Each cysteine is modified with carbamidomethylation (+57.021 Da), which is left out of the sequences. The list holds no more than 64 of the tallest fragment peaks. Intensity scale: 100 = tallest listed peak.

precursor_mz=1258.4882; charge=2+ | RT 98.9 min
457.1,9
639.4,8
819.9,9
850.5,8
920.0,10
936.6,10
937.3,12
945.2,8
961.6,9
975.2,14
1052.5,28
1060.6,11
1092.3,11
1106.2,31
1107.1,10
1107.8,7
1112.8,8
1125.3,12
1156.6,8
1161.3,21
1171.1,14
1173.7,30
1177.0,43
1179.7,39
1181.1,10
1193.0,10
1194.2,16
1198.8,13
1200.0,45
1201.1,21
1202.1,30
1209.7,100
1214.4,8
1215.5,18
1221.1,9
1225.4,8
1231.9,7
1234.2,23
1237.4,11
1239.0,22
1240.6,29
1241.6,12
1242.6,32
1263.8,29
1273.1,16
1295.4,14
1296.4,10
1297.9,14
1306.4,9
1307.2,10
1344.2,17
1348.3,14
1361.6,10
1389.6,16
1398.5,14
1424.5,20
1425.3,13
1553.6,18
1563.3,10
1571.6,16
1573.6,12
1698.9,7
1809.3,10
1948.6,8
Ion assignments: y5 (639.4) | y8 (936.6) | b8 (945.2) | y16^2+ (975.2) | b9 (1092.3) | y20^2+ (1202.1) | p-H3PO4^2+ (1209.7) | y11 (1295.4) | y11 M+1 (1296.4) | y12 (1424.5) | y12 M+1 (1425.3) | y13 (1571.6) | y16 (1948.6)
Likeliest peptide: [Acetyl]-AS[Phospho]GDDS[Phospho]PIFEDDESPLYSLEK
Posterior probability: 0.90
Modified residues: acetylation on the N-terminus, phosphorylation on S2 and phosphorylation on S6
Elemental formula: C102H152N22O48P2
Backbone bonds with an ion: 7 of 20
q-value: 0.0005
From protein: Fas apoptotic inhibitory molecule 1 (Faim, D3Z3C1)
Protein's organism: Mus musculus
Order not fixed by the main ion series: S2-D5, S6-I8, D11-E13, S14-L16, Y17-K21

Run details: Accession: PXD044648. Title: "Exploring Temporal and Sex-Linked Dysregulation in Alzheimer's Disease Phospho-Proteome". Taxon: Mus musculus. Conditions of this sample: material: hippocampus; time: 9 months of age; extract: TiO2-enriched phosphopeptides. Digestion protease: trypsin. Precursors were fragmented using CID; instrument: LTQ Orbitrap Elite. Fragment tolerance: 0.5 m/z.